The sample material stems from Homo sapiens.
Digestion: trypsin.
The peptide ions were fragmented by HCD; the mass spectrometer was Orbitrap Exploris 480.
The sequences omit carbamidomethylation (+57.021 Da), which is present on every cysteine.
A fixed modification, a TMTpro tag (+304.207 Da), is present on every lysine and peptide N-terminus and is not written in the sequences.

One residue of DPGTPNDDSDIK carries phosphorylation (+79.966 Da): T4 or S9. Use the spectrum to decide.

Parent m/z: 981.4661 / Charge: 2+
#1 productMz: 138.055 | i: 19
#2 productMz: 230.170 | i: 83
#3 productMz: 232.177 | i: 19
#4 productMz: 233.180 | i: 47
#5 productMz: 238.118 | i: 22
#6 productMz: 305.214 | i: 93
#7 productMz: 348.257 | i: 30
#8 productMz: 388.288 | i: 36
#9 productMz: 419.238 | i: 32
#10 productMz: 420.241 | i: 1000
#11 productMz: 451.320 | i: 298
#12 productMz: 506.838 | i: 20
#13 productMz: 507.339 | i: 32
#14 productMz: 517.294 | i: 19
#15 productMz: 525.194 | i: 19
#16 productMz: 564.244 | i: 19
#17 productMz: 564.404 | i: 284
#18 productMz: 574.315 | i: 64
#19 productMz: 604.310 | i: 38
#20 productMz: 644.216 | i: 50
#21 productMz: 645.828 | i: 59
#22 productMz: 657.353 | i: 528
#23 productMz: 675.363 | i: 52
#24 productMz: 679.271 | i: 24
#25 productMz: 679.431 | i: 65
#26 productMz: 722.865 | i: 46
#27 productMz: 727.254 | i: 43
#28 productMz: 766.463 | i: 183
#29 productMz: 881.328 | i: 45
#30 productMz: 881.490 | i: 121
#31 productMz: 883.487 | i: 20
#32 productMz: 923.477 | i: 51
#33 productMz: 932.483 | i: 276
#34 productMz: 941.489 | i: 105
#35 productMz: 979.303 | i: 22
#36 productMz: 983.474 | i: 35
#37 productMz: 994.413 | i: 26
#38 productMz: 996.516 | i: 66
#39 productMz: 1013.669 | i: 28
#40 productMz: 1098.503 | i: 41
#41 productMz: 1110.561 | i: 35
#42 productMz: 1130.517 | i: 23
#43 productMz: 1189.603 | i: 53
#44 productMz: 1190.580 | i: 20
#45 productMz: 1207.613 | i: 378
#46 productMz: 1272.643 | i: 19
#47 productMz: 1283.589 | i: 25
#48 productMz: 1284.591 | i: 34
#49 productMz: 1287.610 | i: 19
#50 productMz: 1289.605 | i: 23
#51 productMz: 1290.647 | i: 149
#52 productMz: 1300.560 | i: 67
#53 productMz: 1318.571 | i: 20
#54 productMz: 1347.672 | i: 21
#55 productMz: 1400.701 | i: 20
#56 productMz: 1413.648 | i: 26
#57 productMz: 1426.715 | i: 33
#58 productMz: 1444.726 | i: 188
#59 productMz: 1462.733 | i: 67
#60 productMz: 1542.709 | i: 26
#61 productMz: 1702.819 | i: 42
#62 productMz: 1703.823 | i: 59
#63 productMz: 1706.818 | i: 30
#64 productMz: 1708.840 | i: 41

For y4 at 766.463, y5 at 881.490 and y8 at 1207.613, T4 gives a match and placement on S9 gives none. So it is T4: DPGT(ph)PNDDSDIK.

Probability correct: 0.90
Explained peaks: 305.214 -> intact tag, 420.241 -> b1, 451.320 -> y1, 517.294 -> b2, 564.404 -> y2, 574.315 -> b3, 604.310 -> y8++, 644.216 -> int. PNDDSD, 645.828 -> y9-H3PO4++, 657.353 -> b4-H3PO4, 679.431 -> y3, 722.865 -> y11-H3PO4++, 766.463 -> y4, 881.490 -> y5, 932.483 -> p-H3PO4++, 983.474 -> b7-H3PO4, 996.516 -> y6, 1098.503 -> b8-H3PO4, 1110.561 -> y7, 1189.603 -> y8-H2O, 1190.580 -> y8-NH3, 1207.613 -> y8, 1290.647 -> y9-H3PO4, 1300.560 -> b10-H3PO4, 1347.672 -> y10-H3PO4, 1413.648 -> b11-H3PO4, 1444.726 -> y11-H3PO4, 1542.709 -> y11